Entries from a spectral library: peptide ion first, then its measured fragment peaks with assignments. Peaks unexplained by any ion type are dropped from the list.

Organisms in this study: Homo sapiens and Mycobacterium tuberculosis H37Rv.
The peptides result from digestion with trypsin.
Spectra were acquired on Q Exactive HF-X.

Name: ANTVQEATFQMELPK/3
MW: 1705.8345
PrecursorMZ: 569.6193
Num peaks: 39
101.071 14 imm(Q)
102.055 11 imm(E)
104.053 8 imm(M)
120.081 100 imm(F)
129.102 23 y1-H2O
130.086 8 y1-NH3
147.113 15 y1
158.092 4 a2
169.061 7 b2-NH3
173.128 10 internal TV-CO
183.113 4 internal TV-H2O
186.087 15 b2
198.087 4 internal NT-H2O
201.123 8 internal TV
216.097 4 internal NT
226.155 11 y2-H2O
228.134 5 internal VQ
230.113 14 internal QE-CO
244.165 50 y2
258.108 6 internal QE
260.106 3 internal QM
261.090 6 internal ME
269.124 12 b3-H2O
276.134 10 internal FQ
287.135 11 b3
329.145 6 internal QEA
329.182 4 internal TVQ
357.176 10 internal VQE
357.249 12 y3
368.192 6 b4-H2O
389.148 8 internal QME
486.292 6 y4
617.332 24 y5
625.291 4 b6-H2O
643.308 7 b6
728.363 14 y6-NH3
745.392 16 y6
892.454 10 y7
993.505 4 y8
Confidence: 99%

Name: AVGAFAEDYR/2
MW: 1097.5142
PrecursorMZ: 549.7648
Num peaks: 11
120.081 45 imm(F)
136.075 14 imm(Y)
143.118 83 a2
171.112 25 b2
175.118 37 y1
228.134 29 b3
338.182 54 y2
453.208 15 y3
653.286 22 y5
800.354 30 y6
928.414 100 y8
Confidence: 99%